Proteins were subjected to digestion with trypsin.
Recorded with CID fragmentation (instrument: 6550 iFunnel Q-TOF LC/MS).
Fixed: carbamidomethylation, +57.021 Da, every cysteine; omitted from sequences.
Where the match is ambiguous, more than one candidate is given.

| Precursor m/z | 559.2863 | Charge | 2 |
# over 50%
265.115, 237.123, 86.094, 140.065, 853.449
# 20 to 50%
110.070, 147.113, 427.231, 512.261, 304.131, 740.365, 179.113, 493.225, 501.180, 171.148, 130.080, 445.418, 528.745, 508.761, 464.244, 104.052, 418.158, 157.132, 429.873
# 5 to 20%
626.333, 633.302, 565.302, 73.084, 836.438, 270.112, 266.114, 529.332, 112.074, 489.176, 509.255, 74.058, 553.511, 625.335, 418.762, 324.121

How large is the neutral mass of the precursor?
(m/z − 1.00728) × 2 = 1116.558 Da.

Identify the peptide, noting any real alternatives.
TYLDLNHNK (firm)

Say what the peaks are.
86.094: imm. L/I
110.070: imm. H
147.113: y(1)
237.123: a(2)
265.115: b(2)
427.231: y(7)^2
493.225: b(4)
508.761: y(8)^2
512.261: y(4)
625.335: y(5)
740.365: y(6)
836.438: y(7)-17
853.449: y(7)

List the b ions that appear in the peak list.
b2 and b4.